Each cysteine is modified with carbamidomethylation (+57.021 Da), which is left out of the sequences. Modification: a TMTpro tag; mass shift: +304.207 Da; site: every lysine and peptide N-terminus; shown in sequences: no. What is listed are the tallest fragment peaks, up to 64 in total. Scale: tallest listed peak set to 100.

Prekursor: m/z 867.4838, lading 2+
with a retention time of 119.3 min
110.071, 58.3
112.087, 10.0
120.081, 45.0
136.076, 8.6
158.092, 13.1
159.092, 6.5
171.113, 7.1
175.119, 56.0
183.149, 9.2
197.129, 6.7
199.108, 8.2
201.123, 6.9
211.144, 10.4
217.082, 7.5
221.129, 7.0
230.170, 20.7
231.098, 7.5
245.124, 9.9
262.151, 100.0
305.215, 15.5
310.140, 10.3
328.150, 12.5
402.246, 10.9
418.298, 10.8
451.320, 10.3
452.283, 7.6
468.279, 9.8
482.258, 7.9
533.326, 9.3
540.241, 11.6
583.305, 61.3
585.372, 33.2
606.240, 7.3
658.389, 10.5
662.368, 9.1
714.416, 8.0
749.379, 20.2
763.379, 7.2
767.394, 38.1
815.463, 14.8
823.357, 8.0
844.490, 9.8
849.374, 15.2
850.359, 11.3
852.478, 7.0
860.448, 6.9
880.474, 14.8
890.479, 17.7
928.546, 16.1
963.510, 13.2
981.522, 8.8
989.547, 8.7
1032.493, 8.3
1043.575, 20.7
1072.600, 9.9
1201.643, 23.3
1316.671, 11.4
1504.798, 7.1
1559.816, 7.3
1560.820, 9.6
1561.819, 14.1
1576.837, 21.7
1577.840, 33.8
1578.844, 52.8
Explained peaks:
m/z 175.119: y1 +R
m/z 402.246: y3 +NL
m/z 844.490: y7
m/z 1072.600: y9 +VE
m/z 1201.643: y10 +E
m/z 1316.671: y11 +D
m/z 418.298: b1 +L
m/z 533.326: b2 +D
m/z 662.368: b3 +E
m/z 890.479: b5 +VE
m/z 989.547: b6 +V
m/z 158.092: y1-NH3
m/z 112.087: imm. R-NH3
m/z 305.215: tag ion
Proposed sequence: LDEVEVLTENLR
ID confidence: confident, 99%
PTMs: only the fixed ones
Calculated mass: 1732.9532 Da
Mass error: -0.1 ppm
Explained intensity: 20%
Bond coverage: 7 of 11
Protein: Rabenosyn-5 (RBSN, Q9H1K0)
Protein positions: 759-770
Taxon: Homo sapiens
Measured neutral mass: 1732.953 Da
Residues the ladder does not order: V4-E5, L7-E9, N10-L11
Probably co-isolated: YDPSLTFSENVDLTEPIISR (3+, m/z 867.45): y2 262.151, b2 583.305, y5 585.372, y6 714.416, b4 767.394, y7 815.463, b5 880.474, y8 928.546, b6 981.522, y9 1043.575

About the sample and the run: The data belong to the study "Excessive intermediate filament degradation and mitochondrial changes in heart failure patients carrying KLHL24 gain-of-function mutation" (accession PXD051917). The sample comes from Homo sapiens. Protease: trypsin. The mass spectrometer used was Orbitrap Exploris 480, with HCD as the fragmentation method.